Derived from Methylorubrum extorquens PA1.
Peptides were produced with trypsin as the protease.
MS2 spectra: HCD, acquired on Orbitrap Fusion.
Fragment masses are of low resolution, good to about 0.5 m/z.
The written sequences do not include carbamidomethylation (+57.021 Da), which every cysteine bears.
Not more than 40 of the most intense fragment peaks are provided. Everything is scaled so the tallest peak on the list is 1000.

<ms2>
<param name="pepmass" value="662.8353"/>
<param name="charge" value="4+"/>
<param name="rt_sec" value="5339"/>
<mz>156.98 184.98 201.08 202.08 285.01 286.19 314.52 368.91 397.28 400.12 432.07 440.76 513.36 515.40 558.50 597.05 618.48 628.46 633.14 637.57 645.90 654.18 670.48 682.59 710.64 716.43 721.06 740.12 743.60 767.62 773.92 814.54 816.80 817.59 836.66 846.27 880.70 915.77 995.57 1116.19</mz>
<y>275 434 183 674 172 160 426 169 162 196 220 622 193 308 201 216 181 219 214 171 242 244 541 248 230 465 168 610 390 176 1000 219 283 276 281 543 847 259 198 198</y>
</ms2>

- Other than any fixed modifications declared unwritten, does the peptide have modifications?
  No reportable modification.

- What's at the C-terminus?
  Lysine, symbol K.

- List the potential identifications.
  1) SNETATFDRVADIIAETADIPRDK	0.99

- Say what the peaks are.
  202.08 = b(2), 432.07 = b(4), 515.40 = y(4), 558.50 = y(10)²⁺, 597.05 = b(11)²⁺, 628.46 = y(5), 682.59 = y(18)³⁺, 716.43 = y(19)³⁺, 740.12 = y(20)³⁺, 743.60 = y(6), 767.62 = b(14)²⁺, 814.54 = y(7), 816.80 = y(22)³⁺, 915.77 = y(8), 1116.19 = b(21)²⁺